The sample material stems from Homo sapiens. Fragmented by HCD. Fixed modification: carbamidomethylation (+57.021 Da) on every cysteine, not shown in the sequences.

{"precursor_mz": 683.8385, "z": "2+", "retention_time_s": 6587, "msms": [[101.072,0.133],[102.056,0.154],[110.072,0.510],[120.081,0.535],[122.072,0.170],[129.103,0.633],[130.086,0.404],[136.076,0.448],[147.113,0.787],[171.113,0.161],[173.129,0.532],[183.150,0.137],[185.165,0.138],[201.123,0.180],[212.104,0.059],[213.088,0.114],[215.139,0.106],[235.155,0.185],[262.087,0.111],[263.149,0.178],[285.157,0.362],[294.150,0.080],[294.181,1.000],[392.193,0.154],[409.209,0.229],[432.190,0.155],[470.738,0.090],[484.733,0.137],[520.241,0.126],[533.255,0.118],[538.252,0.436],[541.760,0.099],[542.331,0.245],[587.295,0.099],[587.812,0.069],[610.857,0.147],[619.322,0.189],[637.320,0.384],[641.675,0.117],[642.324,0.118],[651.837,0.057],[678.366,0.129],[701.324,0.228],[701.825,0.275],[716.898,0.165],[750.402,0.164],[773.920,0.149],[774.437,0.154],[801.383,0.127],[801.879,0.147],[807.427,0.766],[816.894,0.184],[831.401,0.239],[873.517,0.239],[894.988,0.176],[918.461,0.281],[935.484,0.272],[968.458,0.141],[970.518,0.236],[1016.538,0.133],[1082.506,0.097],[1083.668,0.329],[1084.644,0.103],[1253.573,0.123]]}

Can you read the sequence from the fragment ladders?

Precursor at m/z 683.8385 and 2+, hence neutral mass 1365.662 Da.

y series, C-terminal residue first, counted from water plus a proton (19.018):
y1 147.113: +128.095 = K
y2 294.181: +147.068 = F
y3 409.209: +115.028 = D
y4 538.252: +129.043 = E
y5 637.320: +99.068 = V
y6 750.402: +113.082 = L/I
y7 807.427: +57.025 = G
y8 935.484: +128.057 = Q
y? 1253.573: +318.089 = an unread stretch
Taking the last y ion from MH+ leaves 113.10 = L/I

The b-ion series, read from the N-terminus, with a start of 1.007 (one proton):
b2 171.113: +170.106 = tentatively A + V, or G + L/I, order unknown
b3 285.157: +114.044 = N
b4 432.190: +147.033 = M(+15.99)

Given the precursor mass, the b ion at 171.113 and the y ion at 1253.573 break bonds that are 57.01 apart: G

Peptide matched to the spectrum: LGNM(ox)QGLVEDFK, computed mass 1365.660 Da. Caveat: nothing in these steps tells L from I.

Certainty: 0.99
What each peak is: 294.181 = y2, 147.113 = y1, 807.427 = y7, 129.103 = y1-H2O, 120.081 = imm(F), 538.252 = y4, 130.086 = y1-NH3, 637.320 = y5, 285.157 = b3, 918.461 = y8-NH3, 935.484 = y8, 409.209 = y3, 750.402 = y6, 171.113 = b2, 432.190 = b4, 102.056 = imm(E), 101.072 = imm(Q), 520.241 = y4-H2O, 1253.573 = y11, 533.255 = y9-NH3^2, 262.087 = int. NM(ox), 541.760 = y9^2, 651.837 = parent-CH4SO^2